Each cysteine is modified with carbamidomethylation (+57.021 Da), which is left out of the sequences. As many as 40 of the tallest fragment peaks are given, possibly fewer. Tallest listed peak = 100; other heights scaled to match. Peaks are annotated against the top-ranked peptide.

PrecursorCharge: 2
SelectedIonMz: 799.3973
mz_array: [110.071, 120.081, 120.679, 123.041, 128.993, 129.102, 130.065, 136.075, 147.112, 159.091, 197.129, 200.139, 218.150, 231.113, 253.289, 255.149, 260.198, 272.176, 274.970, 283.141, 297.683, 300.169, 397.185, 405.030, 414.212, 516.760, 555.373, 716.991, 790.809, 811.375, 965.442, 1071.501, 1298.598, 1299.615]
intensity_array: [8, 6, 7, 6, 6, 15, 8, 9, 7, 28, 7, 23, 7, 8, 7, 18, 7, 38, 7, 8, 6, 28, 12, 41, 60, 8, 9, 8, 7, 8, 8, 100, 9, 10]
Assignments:
- 147.112: y1 +K
- 218.150: y2 +A
- 811.375: y7
- 1071.501: y9 +PY
- 300.169: b2 +WL
- 414.212: b3 +N
- 129.102: y1-H2O
- 200.139: y2-H2O
- 397.185: b3-NH3
- 272.176: a2
- 136.075: imm. Y
- 159.091: imm. W
Top candidate: WLNIPYSEVYDAK, probability 0.99
Modified residues: none
Formula: C76H108N16O22
Monoisotopic mass: 1596.7824 Da
Intensity explained: 61%
Organism: Flavobacterium johnsoniae
Neutral mass: 1596.780 Da

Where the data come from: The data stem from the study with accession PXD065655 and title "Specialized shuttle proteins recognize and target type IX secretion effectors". This sample is of Flavobacterium johnsoniae origin. Experimental condition: strain: CJ1827 (streptomycin-resistant derivative of ATCC 17061); material: cell lysate; medium: Casitone Yeast Extract (CYE); extract: anti-GFP co-immunoprecipitation after DSSO cross-linking. The protease here was trypsin. MS used: Q Exactive Plus. Processing: isotope clusters collapsed and converted to charge 1; other peaks left as measured.